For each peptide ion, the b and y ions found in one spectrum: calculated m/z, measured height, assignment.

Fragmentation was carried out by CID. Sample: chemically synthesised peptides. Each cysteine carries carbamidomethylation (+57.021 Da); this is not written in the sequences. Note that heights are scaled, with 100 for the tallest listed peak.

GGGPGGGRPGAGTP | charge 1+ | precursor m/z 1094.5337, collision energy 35
596.290   100 <b8>, 980.491   75 <y12>, 979.470   66 <b13>, 878.423   27 <b12>, 923.469   25 <y11>, 499.251   24 <y6>
769.395   16 <y9>, 821.401   16 <b11>, 826.417   13 <y10>, 383.167   5 <b6>, 1037.512   5 <y13>, 655.352   4 <y7>
693.343   4 <b9>, 440.189   3 <b7>, 326.146   2 <b5>, 750.364   2 <b10>, 712.374   1 <y8>

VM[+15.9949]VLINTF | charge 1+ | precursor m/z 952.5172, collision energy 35
572.348   100 <b5>, 787.438   87 <b7>, 459.264   53 <b4>, 686.391   39 <b6>, 706.413   19 <y6>, 346.180   13 <b3>
607.345   13 <y5>, 853.449   5 <y7>, 381.177   3 <y3>, 494.261   3 <y4>

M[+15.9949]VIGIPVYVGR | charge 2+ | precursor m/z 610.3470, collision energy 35
690.393   100 <y6>, 530.301   51 <b5>, 860.499   43 <y8>, 973.583   28 <y9>, 360.195   27 <b3>, 417.217   14 <b4>
247.111   11 <b2>, 803.477   7 <y7>, 494.272   4 <y4>, 988.554   4 <b9>, 232.140   3 <y2>, 331.209   3 <y3>
726.422   2 <b7>, 889.485   2 <b8>

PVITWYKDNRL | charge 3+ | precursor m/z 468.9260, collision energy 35
604.825   100 <y9++>, 654.359   26 <y10++>, 402.246   16 <y3>, 548.283   15 <y8++>, 517.273   10 <y4>, 197.128   9 <b2>
645.368   9 <y5>, 497.759   8 <y7++>, 502.266   7 <b8++>, 808.431   5 <y6>, 323.188   3 <y5++>, 597.340   3 <b5>
310.213   2 <b3>, 404.719   2 <y6++>, 411.260   2 <b4>, 637.338   2 <b10++>, 760.403   1 <b6>

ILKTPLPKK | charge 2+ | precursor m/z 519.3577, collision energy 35
811.540   100 <y7>, 683.445   94 <y6>, 582.397   88 <y5>, 406.274   82 <y7++>, 456.318   47 <b4>, 891.603   41 <b8>
462.816   35 <y8++>, 372.261   29 <y3>, 666.455   29 <b6>, 227.175   24 <b2>, 355.270   24 <b3>, 446.305   18 <b8++>
275.208   12 <y2>, 763.508   12 <b7>, 924.624   6 <y8>

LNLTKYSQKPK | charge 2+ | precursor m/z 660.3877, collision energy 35
750.414   100 <y6>, 603.846   78 <y10++>, 587.351   65 <y5>, 1076.610   61 <b9>, 538.809   60 <b9++>, 244.166   45 <y2>
948.515   35 <b8>, 733.424   34 <b6>, 570.361   20 <b5>, 372.261   19 <y3>, 820.456   12 <b7>, 500.319   11 <y4>
490.282   8 <y8++>, 474.761   4 <b8++>, 1173.663   4 <b10>, 439.758   2 <y7++>, 546.824   2 <y9++>, 979.557   2 <y8>
228.134   1 <b2>, 341.218   1 <b3>, 367.216   1 <b6++>, 442.266   1 <b4>, 878.509   1 <y7>, 1206.684   1 <y10>

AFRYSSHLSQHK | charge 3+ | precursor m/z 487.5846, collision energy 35
481.746   100 <b8++>, 425.204   41 <b7++>, 657.821   41 <b11++>, 612.346   19 <y5>, 499.262   13 <y4>, 712.341   9 <b6>
849.400   6 <b7>, 589.291   5 <b10++>, 375.214   4 <b3>, 525.262   3 <b9++>, 1177.575   3 <b10>, 284.172   2 <y2>
625.309   2 <b5>, 962.484   2 <b8>, 147.113   1 <y1>, 306.677   1 <y5++>, 621.821   1 <y10++>, 695.355   1 <y11++>

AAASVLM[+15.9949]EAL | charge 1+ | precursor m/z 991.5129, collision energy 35
860.418   100 <b9>, 789.381   48 <b8>, 592.301   15 <y5>, 778.401   13 <y7>, 849.439   13 <y8>, 660.339   11 <b7>
479.217   7 <y4>, 691.370   4 <y6>, 513.303   3 <b6>

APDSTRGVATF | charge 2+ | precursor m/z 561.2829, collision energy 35
525.764   100 <y10++>, 784.395   97 <b8>, 855.432   76 <b9>, 478.743   75 <b10++>, 267.134   33 <y2>, 953.469   29 <y9>
392.701   25 <b8++>, 956.480   25 <b10>, 838.442   17 <y8>, 428.220   14 <b9++>, 338.171   13 <y3>, 628.305   13 <b6>
751.410   10 <y7>, 650.362   8 <y6>, 284.124   7 <b3>, 166.086   6 <y1>, 343.167   5 <b7++>, 371.156   4 <b4>
419.725   4 <y8++>, 472.204   4 <b5>, 477.238   4 <y9++>, 494.261   4 <y5>, 685.326   4 <b7>, 169.097   2 <b2>
437.239   2 <y4>, 1050.521   1 <y10>

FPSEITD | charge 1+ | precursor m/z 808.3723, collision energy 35
574.287   100 <b5>, 461.203   41 <b4>, 675.335   34 <b6>, 661.304   16 <y6>, 332.160   6 <b3>, 348.177   3 <y3>
477.219   3 <y4>, 245.128   2 <b2>

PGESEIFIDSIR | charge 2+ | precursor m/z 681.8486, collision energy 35
750.414   100 <y6>, 863.499   61 <y7>, 603.346   35 <y5>, 490.262   34 <y4>, 375.235   33 <y3>, 500.199   29 <b5>
613.283   29 <b6>, 1079.573   29 <y9>, 988.462   28 <b9>, 873.435   20 <b8>, 992.541   19 <y8>, 284.124   16 <b3>
604.812   16 <y10++>, 760.351   15 <b7>, 371.156   14 <b4>, 1265.637   14 <y11>, 633.322   11 <y11++>, 1208.616   10 <y10>
288.203   3 <y2>, 496.774   3 <y8++>, 540.290   2 <y9++>, 1075.494   2 <b10>, 1188.578   2 <b11>, 432.253   1 <y7++>

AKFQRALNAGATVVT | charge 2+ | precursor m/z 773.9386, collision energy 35
714.410   100 <b14++>, 664.875   68 <b13++>, 615.341   18 <b12++>, 815.489   8 <b7>, 929.532   7 <b8>, 1000.569   7 <b9>
1128.627   7 <b11>, 564.817   4 <b11++>, 702.405   3 <b6>, 600.838   2 <y12++>, 631.367   2 <b5>, 732.389   2 <y8>
1057.590   2 <b10>, 1229.675   2 <b12>, 1328.743   2 <b13>, 1347.738   2 <y13>, 529.299   1 <b10++>, 547.309   1 <y6>
618.346   1 <y7>, 1072.611   1 <y11>

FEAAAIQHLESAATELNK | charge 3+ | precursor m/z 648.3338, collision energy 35
833.942   100 <y16++>, 762.904   20 <y14++>, 727.386   14 <y13++>, 277.118   11 <b2>, 555.783   9 <b10++>, 798.423   9 <y15++>
604.330   7 <y5>, 898.944   6 <b17++>, 675.367   5 <y6>, 348.155   4 <b3>, 606.815   4 <y11++>, 634.817   4 <b12++>
670.844   4 <y12++>, 599.299   3 <b11++>, 603.314   3 <b6>, 720.859   3 <b14++>, 841.923   3 <b16++>, 419.193   2 <b4>
490.230   2 <b5>, 491.261   2 <b9++>, 503.282   2 <y4>, 746.404   2 <y7>, 962.479   2 <y9>, 374.240   1 <y3>
670.336   1 <b13++>, 731.372   1 <b7>